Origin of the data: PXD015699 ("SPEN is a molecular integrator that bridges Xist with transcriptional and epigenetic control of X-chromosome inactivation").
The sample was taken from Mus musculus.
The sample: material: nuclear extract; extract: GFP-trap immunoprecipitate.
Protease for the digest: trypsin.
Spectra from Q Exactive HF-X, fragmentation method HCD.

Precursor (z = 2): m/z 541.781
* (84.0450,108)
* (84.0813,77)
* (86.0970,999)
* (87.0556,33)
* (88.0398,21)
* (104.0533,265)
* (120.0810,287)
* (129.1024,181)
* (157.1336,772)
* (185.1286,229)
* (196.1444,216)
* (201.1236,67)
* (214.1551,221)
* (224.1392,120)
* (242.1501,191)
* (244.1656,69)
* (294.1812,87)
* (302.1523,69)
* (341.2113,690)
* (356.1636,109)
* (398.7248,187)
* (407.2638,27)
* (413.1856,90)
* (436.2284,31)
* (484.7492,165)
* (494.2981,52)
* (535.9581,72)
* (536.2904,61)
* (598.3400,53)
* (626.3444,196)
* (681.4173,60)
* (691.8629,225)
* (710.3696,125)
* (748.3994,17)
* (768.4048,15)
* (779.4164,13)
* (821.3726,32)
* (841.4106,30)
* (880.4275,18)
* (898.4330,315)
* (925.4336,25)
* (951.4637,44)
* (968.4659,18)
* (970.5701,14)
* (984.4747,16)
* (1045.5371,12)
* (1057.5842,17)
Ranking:
1. ALGMSESLFK | 0.99
Mods: none
Elemental formula: C48H79N11O15S
Calculated mass: 1081.5478 Da
Intensity explained: 63%
Protein match: DNA replication ATP-dependent helicase/nuclease DNA2 (Dna2, Q6ZQJ5)
Location: 803-812
Stretches of unproven order: A1-L2, S5-E6, F9-K10
Peak labels:
  294.1812 y2 +FK
  407.2638 y3 +L
  494.2981 y4 +S
  710.3696 y6 +SE
  841.4106 y7 +M
  898.4330 y8 +G
  185.1286 b2 +AL
  242.1501 b3 +G
  129.1024 y1-H2O
  880.4275 y8-H2O
  224.1392 b3-H2O
  157.1336 a2
  214.1551 a3
  201.1236 int(SL)
  302.1523 int(LGM)
  84.0450 Imm-E-H2O
  84.0813 Imm-K-NH3
  86.0970 Imm-L/I
  104.0533 Imm-M
  120.0810 Imm-F